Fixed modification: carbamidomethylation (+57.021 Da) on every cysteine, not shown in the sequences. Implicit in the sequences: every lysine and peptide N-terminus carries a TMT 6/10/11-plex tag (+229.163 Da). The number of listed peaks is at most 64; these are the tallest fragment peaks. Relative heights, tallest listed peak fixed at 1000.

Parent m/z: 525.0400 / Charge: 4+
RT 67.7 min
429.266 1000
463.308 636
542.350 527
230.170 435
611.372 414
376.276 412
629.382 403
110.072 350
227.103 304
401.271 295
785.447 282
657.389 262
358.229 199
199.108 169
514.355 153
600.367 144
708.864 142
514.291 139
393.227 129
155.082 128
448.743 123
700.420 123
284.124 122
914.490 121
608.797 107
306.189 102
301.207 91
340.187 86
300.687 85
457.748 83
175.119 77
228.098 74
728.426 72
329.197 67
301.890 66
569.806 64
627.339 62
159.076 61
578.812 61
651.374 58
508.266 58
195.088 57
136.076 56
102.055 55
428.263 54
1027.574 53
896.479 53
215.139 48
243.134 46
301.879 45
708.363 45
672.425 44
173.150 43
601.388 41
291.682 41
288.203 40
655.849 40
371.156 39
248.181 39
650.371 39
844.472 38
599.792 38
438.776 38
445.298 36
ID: AGAISASGPELEGAGHSK - 0.99
PTMs: only the fixed ones | Matched intensity: 88% | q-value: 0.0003 | From protein: AHNAK nucleoprotein (Ahnak, E9Q616) | Measured neutral mass: 2096.131 Da
Explained peaks: 429.266 = b3+, 463.308 = y2+, 542.350 = b4+, 230.170 = tag ion, 611.372 = b5-H2O+, 376.276 = y1+, 629.382 = b5+, 110.072 = H immonium, 227.103 = int PE, 401.271 = a3+, 785.447 = y6+, 657.389 = y4+, 358.229 = b2+, 199.108 = int PE-CO, 514.355 = a4+, 600.367 = y3+, 514.291 = y8++, 393.227 = y6++, 155.082 = int GP, 448.743 = y7-H2O++, 700.420 = b6+, 284.124 = int GPE, 914.490 = y7+, 301.207 = b1+, 340.187 = int PEL, 300.687 = y3++, 457.748 = y7++, 728.426 = y5+, 329.197 = y4++, 569.806 = y9-H2O++, 627.339 = y10++, 159.076 = int SA, 578.812 = y9++, 195.088 = int GH, 102.055 = E immonium, 1027.574 = y8+, 896.479 = y7-H2O+, 215.139 = int EL-CO, 243.134 = int EL, 672.425 = a6+, 601.388 = a5+, 291.682 = y3-H2O++, 655.849 = y11++, 371.156 = int SGPE, 844.472 = b8+, 445.298 = y2-H2O+

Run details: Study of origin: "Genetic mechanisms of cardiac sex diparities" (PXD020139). organism=Mus musculus. Sample conditions: material: heart; mixed conditions: sexes and strains or genotypes in one TMT set; fraction: 3. The enzyme used for digestion was trypsin. Fragment spectra were generated by HCD and measured on Q Exactive HF.